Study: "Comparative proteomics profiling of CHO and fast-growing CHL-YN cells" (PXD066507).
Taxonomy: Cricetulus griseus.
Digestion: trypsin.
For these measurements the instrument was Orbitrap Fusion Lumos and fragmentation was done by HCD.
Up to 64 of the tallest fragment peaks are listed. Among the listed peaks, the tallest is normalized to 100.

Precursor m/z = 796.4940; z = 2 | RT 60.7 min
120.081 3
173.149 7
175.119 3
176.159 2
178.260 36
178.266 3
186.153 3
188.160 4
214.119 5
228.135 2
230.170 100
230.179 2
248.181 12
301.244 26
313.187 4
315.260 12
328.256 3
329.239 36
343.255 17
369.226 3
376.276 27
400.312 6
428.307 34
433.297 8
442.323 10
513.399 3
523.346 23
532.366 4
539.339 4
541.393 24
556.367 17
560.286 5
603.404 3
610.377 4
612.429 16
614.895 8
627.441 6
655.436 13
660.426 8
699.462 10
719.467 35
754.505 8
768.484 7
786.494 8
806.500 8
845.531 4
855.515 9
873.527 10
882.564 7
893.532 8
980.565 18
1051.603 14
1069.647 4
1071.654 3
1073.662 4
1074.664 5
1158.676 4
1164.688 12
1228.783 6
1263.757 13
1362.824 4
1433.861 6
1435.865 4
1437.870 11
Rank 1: [TMT6plex]-VVLASSSPVFK[TMT6plex] (high, 99%)
Modified residues: a TMT 6/10/11-plex tag on the N-terminus and a TMT 6/10/11-plex tag on K11; Chemical formula: C69[13C]8H128N14[15N]2O19; Calculated mass: 1590.9751 Da; Matched intensity: 63%; Backbone bonds with an ion: 9 of 10; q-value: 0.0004; From protein: Kelch-like ECH-associated protein 1 (Keap1, G3H6C2); Protein positions: 98-108
Annotated peaks:
mz,ion
120.081,Imm-F
230.170,cleaved tag
301.244,a1
329.239,b1
376.276,y1
400.312,a2
428.307,b2
513.399,a3
523.346,y2
541.393,b3
612.429,b4
699.462,b5
719.467,y4
768.484,b6-H2O
786.494,b6
806.500,y5
845.531,a7
855.515,b7-H2O
873.527,b7
893.532,y6
980.565,y7
1051.603,y8
1069.647,b9
1164.688,y9
1263.757,y10
Another precursor seems to contribute: [TMT6plex]-IVNVVQFEPNK[TMT6plex]GAVGK[TMT6plex], 3+, precursor 796.16. Ions: y2 433.297, b2 442.323, y3 532.366, b3 556.367, y4 603.404, b4 655.436, y5 660.426, b5 754.505, b6 882.564, b8 1158.676, y8 1228.783